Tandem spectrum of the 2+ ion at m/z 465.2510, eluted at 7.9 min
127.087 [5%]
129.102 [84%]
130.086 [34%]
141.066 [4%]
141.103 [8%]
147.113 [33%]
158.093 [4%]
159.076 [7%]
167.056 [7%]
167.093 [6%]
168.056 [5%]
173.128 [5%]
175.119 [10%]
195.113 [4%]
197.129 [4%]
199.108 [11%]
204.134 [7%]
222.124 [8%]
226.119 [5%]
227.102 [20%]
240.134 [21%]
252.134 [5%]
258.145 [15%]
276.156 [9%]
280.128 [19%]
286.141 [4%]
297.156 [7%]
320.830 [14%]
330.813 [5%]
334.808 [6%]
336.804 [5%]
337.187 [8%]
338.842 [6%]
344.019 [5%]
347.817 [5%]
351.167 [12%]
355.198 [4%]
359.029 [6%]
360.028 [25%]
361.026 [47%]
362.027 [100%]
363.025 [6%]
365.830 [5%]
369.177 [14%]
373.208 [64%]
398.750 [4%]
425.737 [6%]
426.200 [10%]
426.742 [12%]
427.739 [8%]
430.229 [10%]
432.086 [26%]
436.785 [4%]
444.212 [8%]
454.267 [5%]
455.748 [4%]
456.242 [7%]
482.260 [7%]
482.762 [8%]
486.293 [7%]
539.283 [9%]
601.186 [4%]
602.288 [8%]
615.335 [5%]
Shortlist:
- E(cam)KEIPEK: very low
- (cam)-EKEIPEK: very low
- EK(cam)EIPEK: very low
Same sequence; the site is what is uncertain.
Observed mass: 928.487 Da
Matched peaks under the best match: 147.113 y(1) | 276.156 y(2) | 373.208 y(3) | 486.293 y(4) | 615.335 y(5) | 444.212 b(3) | 129.102 y(1)-H2O | 130.086 y(1)-NH3 | 258.145 y(2)-H2O | 355.198 y(3)-H2O | 297.156 b(2)-H2O | 426.200 b(3)-H2O | 539.283 b(4)-H2O | 159.076 a(1) | 456.242 prec-H2O++

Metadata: The protein sample was treated with trypsin for digestion. Instrument: Q Exactive HF, HCD.